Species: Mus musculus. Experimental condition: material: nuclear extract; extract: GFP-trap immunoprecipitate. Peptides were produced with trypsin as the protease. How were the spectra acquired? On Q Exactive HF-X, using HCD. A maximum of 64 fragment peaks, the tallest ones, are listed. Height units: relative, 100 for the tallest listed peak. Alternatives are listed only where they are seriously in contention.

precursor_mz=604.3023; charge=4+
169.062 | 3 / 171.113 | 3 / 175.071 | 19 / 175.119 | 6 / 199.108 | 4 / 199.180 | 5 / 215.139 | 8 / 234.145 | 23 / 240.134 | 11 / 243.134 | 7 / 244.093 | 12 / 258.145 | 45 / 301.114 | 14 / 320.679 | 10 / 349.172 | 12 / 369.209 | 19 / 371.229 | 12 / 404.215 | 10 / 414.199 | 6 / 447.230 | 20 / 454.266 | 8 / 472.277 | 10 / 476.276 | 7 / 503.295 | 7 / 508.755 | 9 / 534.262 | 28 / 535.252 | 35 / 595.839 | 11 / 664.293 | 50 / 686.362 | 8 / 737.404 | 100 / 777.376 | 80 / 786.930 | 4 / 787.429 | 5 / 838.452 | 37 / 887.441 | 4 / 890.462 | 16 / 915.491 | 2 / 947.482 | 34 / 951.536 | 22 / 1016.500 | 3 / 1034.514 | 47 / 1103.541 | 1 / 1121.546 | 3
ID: EGGDPEEKGVDRLLGLGSASGSAGR (90%)
Mods: none
Elemental formula: C98H164N32O39
Theoretical neutral mass: 2413.1833 Da
Backbone bonds with an ion: 6 of 24
Protein: Multiple myeloma tumor-associated protein 2 homolog (Mmtag2, Q99LX5)
Organism: Mus musculus
Measured neutral mass: 2413.180 Da
Order not shown by the fragments: E1-G3, D4-E6, E7-K8, G9-A19, G21-G24
Annotation:
* 169.06 = b2-H2O
* 175.12 = y1
* 244.09 = b3
* 447.23 = y5
* 534.26 = y6
* 786.93 = y17^2
* 787.43 = y17^2+i
* 915.49 = y19^2
Likely co-fragmented peptide: SSSGLLEWDSK (2+), giving b2 175.07, y2 234.15, y3 349.17, y4 535.25, y5 664.29, y6 777.38, y7 890.46, y8 947.48, y9 1034.51, y10 1121.55